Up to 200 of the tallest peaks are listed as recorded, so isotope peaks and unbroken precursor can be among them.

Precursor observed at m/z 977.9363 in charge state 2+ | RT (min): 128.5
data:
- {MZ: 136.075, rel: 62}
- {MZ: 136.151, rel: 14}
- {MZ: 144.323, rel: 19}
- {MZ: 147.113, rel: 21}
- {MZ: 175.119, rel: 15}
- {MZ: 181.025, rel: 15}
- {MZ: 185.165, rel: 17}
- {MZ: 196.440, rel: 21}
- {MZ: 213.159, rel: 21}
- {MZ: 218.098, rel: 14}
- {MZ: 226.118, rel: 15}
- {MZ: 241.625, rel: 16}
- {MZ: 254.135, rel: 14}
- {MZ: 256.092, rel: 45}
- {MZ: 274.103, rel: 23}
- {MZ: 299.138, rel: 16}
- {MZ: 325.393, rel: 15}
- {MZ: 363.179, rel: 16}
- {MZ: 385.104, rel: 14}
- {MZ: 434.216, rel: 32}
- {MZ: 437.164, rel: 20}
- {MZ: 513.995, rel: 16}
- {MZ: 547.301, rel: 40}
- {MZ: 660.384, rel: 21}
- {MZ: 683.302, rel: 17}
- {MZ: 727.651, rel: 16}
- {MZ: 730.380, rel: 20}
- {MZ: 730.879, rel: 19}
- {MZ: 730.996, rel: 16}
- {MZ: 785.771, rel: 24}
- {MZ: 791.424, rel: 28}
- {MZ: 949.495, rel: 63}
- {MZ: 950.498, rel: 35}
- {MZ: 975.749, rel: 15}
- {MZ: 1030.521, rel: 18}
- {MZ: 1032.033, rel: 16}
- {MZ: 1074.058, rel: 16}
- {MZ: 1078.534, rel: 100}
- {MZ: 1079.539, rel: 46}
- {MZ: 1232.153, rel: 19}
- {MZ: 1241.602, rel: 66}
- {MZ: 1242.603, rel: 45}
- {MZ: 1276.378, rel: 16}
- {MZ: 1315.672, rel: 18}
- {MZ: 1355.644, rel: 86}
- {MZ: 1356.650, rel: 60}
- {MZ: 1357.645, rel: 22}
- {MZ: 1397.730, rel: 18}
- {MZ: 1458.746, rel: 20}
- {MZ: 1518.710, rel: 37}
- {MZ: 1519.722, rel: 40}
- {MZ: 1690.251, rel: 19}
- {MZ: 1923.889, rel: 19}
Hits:
1. GSEYYNYESAMILAMGR, firm, 99%
Calculated mass: 1953.8601 Da
Error: -1.0 ppm
Cleavages seen: 12 of 16
Order not shown by the fragments: G1-E3, S9-A10, M15-G16
Explained peaks: y1 at 175.119; y3 at 363.179; y4 at 434.216; y5 at 547.301; y6 at 660.384; y7 at 791.424; y9 at 949.495; y10 at 1078.534; y11 at 1241.602; y12 at 1355.644; y13 at 1518.710; b3 at 274.103; b4 at 437.164; b3-H2O at 256.092; imm(Y) at 136.075; y9 isotope at 950.498; y10 isotope at 1079.539; y11 isotope at 1242.603; y12 isotope at 1356.650; y12 2nd isotope at 1357.645; y13 isotope at 1519.722

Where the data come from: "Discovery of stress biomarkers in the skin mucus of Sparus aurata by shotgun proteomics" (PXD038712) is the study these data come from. This sample is of Sparus aurata origin. Recorded for this sample: material: skin mucus; treatment: hypoxia. Proteins were cut into peptides with trypsin. These spectra were measured on Q Exactive.